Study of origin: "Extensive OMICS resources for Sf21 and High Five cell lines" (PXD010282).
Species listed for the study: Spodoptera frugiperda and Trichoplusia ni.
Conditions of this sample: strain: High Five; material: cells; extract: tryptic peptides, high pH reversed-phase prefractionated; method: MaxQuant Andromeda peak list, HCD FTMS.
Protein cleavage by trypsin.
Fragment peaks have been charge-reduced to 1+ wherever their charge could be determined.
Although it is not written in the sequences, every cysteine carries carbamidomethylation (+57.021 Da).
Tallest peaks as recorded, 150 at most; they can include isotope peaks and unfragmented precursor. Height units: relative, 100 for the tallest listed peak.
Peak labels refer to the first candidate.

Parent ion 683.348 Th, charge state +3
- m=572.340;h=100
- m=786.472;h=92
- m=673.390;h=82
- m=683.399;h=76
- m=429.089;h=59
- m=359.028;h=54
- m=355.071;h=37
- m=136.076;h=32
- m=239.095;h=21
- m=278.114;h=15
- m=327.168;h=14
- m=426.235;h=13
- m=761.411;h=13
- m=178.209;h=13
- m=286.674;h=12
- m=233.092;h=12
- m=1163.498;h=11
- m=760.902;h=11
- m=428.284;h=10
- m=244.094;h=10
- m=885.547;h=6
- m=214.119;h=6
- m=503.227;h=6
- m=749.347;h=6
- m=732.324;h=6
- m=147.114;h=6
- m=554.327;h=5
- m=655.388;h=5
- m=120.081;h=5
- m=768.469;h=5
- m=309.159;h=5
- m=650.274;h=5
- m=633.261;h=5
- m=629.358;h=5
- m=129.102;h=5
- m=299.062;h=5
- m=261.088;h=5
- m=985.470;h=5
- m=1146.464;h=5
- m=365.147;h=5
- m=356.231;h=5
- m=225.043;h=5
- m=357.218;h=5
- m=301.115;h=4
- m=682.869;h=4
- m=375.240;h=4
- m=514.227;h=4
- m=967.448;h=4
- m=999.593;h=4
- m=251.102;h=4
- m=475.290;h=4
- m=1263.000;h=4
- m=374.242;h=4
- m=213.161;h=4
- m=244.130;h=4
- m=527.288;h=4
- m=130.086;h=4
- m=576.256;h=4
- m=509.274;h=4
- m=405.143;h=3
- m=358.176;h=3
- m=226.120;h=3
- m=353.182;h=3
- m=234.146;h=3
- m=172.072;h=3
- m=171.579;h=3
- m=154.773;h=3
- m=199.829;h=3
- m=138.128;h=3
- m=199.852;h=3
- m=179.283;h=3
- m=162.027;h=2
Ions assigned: 147.11 is y1+, 374.24 is y3+, 475.29 is y4+, 572.34 is y5+, 286.67 is y5++, 673.39 is y6+, 786.47 is y7+, 885.55 is y8+, 999.59 is y9+, 278.11 is b2+, 365.15 is b3+, 650.27 is b6+, 749.35 is b7+, 1163.50 is b11+, 129.10 is y1-H2O+, 130.09 is y1-NH3+, 356.23 is y3-H2O+, 357.22 is y3-NH3+, 554.33 is y5-H2O+, 655.39 is y6-H2O+, 768.47 is y7-H2O+, 261.09 is b2-NH3+, 405.14 is b4-NH3+, 503.23 is b5-H2O+, 633.26 is b6-NH3+, 732.32 is b7-NH3+, 1146.46 is b11-NH3+, 172.07 is int GN, 213.16 is int VL, 214.12 is int VN, 226.12 is int SGV-H2O, 244.09 is int NE, 244.13 is int SGV, 301.12 is int NEG, 309.16 is int PTQ-H2O, 327.17 is int PTQ, 358.18 is int NSGV, 426.24 is int PTQV, 136.08 is imm(Y)
Proposed sequence: YNSGVEVNEGNVLTPTQVK [near certain]
Modifications: none; Monoisotopic mass: 2047.0222 Da; Cleavages seen: 12 of 18; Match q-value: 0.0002; Protein match: Protein D2-like isoform X1 (LOC113503210, A0A7E5WJL8); Protein positions: 60-78; Protein's organism: Trichoplusia ni; Neutral mass: 2047.022 Da